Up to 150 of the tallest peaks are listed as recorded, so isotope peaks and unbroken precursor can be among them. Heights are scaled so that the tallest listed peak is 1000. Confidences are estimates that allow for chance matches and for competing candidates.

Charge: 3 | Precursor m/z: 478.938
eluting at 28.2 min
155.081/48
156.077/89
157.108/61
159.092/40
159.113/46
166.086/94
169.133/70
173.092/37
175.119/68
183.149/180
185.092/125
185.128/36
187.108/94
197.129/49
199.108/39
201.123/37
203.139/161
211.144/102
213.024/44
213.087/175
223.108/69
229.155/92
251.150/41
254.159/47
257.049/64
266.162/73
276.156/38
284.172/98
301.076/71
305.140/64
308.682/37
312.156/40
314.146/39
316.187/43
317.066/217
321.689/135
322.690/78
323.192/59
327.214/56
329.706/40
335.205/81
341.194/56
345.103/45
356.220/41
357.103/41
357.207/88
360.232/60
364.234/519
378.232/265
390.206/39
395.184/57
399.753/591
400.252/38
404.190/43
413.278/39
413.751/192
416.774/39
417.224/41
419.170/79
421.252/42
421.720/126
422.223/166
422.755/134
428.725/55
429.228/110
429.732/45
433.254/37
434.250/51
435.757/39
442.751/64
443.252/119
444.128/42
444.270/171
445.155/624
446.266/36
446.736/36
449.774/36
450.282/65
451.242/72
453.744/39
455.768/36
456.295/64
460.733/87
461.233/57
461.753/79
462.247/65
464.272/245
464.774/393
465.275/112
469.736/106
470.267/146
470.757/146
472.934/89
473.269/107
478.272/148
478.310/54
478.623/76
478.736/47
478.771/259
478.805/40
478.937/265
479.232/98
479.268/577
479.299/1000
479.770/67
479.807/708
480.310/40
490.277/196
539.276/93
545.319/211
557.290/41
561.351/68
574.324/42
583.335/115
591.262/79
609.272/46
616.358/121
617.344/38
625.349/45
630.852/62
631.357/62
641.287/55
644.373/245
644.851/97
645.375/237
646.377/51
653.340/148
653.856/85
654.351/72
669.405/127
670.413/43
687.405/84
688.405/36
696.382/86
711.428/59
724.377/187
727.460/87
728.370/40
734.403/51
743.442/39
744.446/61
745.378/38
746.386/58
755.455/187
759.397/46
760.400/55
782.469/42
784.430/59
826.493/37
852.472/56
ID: RVAYYAKWIHK
Reliability: fairly confident
Modifications: none
Share of listed intensity explained: 11%
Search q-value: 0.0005
Protein's organism: Homo sapiens
Neutral mass: 1433.792 Da
Marked peaks: 284.172 is y2, 583.335 is y4, 711.428 is y5, 356.220 is y5^2+, 782.469 is y6, 473.269 is y7^2+, 327.214 is b3, 490.277 is b4, 653.340 is b5, 724.377 is b6, 852.472 is b7, 644.851 is b10^2+, 266.162 is y2-H2O, 625.349 is a5, 696.382 is a6, 472.934 is precursor-H2O^3+, 478.937 is precursor^3+, 159.092 is Imm-W

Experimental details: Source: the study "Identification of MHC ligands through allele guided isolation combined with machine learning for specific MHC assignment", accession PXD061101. Derived from Homo sapiens. The study tests how the acetonitrile concentration used to elute MHC class I ligands from C18 cartridges changes which ligands are recovered, including modified peptides and allele-specific ligands. Immunoprecipitated MHC eluates from one cell line lysate were split and eluted with 5%, 20%, 35%, 50% acetonitrile or a sequential mix. The data also support a new MHC class I ligand prediction algorithm. Recorded for this sample: strain: LP-1; material: cell line MHC class I immunopeptides; extract: 35% acetonitrile C18 elution. The peptides were not produced by a protease digestion step. Instrument and fragmentation method: Q Exactive, HCD.